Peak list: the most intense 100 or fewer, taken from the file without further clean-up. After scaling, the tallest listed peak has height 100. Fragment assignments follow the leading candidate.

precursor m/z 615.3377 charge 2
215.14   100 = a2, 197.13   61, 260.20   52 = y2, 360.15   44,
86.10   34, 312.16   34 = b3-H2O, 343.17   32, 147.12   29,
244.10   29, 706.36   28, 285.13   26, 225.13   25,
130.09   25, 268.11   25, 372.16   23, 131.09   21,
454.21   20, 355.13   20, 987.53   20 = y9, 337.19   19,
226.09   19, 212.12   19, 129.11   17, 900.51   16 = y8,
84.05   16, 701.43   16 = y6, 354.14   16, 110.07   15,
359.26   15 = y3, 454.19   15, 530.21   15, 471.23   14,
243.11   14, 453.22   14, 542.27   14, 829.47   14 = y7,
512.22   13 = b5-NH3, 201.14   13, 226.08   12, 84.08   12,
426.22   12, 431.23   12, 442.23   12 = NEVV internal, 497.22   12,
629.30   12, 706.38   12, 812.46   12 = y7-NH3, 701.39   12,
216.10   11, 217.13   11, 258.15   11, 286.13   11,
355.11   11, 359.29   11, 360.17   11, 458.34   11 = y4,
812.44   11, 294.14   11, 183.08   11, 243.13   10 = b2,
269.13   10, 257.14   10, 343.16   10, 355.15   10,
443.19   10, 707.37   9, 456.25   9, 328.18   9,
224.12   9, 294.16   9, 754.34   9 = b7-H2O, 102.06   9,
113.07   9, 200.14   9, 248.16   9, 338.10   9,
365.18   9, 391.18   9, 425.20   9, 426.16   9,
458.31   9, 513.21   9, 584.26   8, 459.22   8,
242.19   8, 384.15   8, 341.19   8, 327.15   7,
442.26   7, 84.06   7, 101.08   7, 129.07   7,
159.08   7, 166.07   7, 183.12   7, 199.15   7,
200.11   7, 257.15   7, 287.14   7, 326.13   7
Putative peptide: ELSAQNEVVLK
Confidence in the match: 0.99
PTMs: none; Molecular formula: C53H92N14O19; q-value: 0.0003; Protein match: Adenylate kinase (adk, A0AAE7P6R2); Position in protein: 102-112; Measured neutral mass: 1228.661 Da; Order not shown by the fragments: E1-L2, N6-E7, L10-K11

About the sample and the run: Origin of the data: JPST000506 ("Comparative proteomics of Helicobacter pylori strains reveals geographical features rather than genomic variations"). Sample conditions: organism: Helicobacter pylori. The peptides come from proteins digested with trypsin.